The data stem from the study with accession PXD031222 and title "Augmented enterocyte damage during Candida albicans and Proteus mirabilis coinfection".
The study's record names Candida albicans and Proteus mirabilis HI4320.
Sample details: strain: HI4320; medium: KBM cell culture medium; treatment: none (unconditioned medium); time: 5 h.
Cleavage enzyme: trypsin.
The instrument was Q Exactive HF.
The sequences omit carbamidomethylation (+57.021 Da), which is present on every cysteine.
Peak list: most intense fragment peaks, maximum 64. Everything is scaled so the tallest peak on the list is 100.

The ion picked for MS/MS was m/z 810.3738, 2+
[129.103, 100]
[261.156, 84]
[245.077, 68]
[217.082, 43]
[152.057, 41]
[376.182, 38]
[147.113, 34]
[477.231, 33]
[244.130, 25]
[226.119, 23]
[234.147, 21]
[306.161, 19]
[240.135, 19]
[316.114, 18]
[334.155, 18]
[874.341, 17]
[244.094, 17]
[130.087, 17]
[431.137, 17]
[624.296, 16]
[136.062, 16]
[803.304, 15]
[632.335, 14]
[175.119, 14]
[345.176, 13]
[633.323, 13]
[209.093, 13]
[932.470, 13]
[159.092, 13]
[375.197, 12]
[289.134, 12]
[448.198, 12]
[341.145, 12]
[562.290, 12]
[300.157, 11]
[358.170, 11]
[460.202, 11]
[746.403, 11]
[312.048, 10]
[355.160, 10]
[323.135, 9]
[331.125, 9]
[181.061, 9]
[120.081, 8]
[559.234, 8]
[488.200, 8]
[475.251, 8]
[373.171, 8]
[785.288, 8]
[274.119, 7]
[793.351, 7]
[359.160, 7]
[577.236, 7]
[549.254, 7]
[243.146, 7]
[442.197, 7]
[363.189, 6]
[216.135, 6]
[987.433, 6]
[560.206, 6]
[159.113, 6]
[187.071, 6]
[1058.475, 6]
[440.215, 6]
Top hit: DEADEKDAIASVN(+0.98)NK
Estimated confidence: firm
Formula: C65H106N18O30 | Calculated mass: 1618.7322 Da | Backbone bonds with an ion: 12 of 14 | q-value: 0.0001 | Protein's organism: Proteus mirabilis | Neutral mass: 1618.733 Da | Stretches of unproven order: D1-E2, E5-K6
Interpreted peaks: 129.103: y1-H2O, 130.087: y1-NH3, 147.113: y1, 187.071: AD internal, 217.082: a2, 243.146: y2-H2O, 244.130: y2-NH3, 245.077: b2, 261.156: y2, 300.157: DAI internal, 316.114: b3, 355.160: DEK-H2O internal, 358.170: y3-H2O, 359.160: y3-NH3, 373.171: DEK internal, 376.182: y3, 431.137: b4, 475.251: y4, 488.200: DEKD internal, 562.290: y5, 633.323: y6, 746.403: y7, 785.288: b7-H2O, 803.304: b7, 874.341: b8, 932.470: y9, 987.433: b9, 1058.475: b10